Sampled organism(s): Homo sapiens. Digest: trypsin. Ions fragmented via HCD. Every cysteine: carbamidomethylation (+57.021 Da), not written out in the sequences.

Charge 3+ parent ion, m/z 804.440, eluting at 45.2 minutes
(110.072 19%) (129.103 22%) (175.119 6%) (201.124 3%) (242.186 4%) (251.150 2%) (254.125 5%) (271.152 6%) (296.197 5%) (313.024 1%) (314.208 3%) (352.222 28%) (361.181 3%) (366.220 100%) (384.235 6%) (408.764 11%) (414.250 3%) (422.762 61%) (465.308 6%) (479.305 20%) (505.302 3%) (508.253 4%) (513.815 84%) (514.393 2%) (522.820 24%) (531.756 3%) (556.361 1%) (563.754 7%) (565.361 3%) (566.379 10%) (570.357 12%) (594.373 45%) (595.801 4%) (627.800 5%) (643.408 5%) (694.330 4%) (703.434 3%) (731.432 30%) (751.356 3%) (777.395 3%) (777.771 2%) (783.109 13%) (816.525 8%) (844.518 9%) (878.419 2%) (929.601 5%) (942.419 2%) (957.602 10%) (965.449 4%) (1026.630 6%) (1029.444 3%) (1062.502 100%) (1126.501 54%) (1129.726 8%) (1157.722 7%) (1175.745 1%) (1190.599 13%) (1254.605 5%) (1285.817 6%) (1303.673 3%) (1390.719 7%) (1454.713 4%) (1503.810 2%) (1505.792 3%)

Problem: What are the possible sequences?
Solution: NRIPLHIISIKPSTM(ox)WFGER
Est. probability: 99%

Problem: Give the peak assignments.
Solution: 110.07 is immonium H, 175.12 is y1, 201.12 is internal IS, 242.19 is internal IK, 251.15 is internal LH, 254.13 is b2-NH3, 271.15 is b2, 296.20 is internal IIS-H2O, 314.21 is internal IIS, 361.18 is y3, 366.22 is b6²⁺, 384.24 is b3, 414.25 is b7-NH3²⁺, 422.76 is b7²⁺, 479.31 is b8²⁺, 508.25 is y4, 513.82 is b9-H2O²⁺, 522.82 is b9²⁺, 531.76 is y9-CH4SO²⁺, 563.75 is y9²⁺, 566.38 is a5, 570.36 is b10-H2O²⁺, 594.37 is b5, 595.80 is y10-CH4SO²⁺, 627.80 is y10²⁺, 643.41 is b11²⁺, 694.33 is y5, 703.43 is a6, 731.43 is b6, 783.11 is precursor-CH4SO³⁺, 816.53 is a7, 844.52 is b7, 878.42 is y7-CH4SO, 929.60 is a8, 942.42 is y7, 957.60 is b8, 965.45 is y8-CH4SO, 1026.63 is b9-H2O, 1029.44 is y8, 1062.50 is y9-CH4SO, 1126.50 is y9, 1129.73 is a10, 1157.72 is b10, 1190.60 is y10-CH4SO, 1254.61 is y10, 1285.82 is b11, 1303.67 is y11-CH4SO, 1390.72 is y12-CH4SO, 1454.71 is y12

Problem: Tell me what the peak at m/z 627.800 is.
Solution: The ion y10²⁺ accounts for m/z 627.800: the last 10 residues (KPSTMWFGER), charge 2+.

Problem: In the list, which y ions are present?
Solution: y1, y3, y4, y5, y7, y8, y9, y10 and y12.

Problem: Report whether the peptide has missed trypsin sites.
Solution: The sequence shows 1: after R2.

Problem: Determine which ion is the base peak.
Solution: That peak, m/z 366.220, is b6²⁺: the first 6 residues (NRIPLH), charge 2+.